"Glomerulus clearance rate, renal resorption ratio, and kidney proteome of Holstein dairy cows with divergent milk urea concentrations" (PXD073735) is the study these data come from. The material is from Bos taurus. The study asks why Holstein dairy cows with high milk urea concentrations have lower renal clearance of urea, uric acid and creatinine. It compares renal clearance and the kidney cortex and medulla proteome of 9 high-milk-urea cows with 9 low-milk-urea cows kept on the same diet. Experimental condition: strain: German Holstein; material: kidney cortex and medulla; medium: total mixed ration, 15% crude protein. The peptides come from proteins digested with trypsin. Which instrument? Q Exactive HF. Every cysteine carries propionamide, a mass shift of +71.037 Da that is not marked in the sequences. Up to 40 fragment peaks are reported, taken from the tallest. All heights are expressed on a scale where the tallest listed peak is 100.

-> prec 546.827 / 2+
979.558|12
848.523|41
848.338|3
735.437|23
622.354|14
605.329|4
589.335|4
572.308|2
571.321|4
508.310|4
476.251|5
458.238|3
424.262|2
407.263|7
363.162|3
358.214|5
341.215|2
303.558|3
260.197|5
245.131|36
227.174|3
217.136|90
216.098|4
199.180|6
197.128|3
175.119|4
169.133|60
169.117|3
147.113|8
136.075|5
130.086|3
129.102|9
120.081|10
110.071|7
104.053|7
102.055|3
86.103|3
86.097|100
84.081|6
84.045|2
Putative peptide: IMLLNTFLK (prob. 99%)
Modified residues: none | Theoretical neutral mass: 1091.6413 Da | Explained intensity: 79% | Bonds covered: 8 of 8 | Taxon: Bos taurus | Stretches of unproven order: none
Fragment annotation: 84.081 (imm(K-17)), 86.097 (imm(L/I)), 104.053 (imm(M)), 120.081 (imm(F)), 129.102 (y(1)-18), 130.086 (y(1)-17), 147.113 (y(1)), 199.180 (internal LL-28), 216.098 (internal NT), 217.136 (a(2)), 227.174 (internal LL), 245.131 (b(2)), 260.197 (y(2)), 341.215 (internal LLN), 358.214 (b(3)), 363.162 (internal NTF), 407.263 (y(3)), 476.251 (internal LNTF), 508.310 (y(4)), 605.329 (y(5)-17), 622.354 (y(5)), 735.437 (y(6)), 848.523 (y(7)), 979.558 (y(8))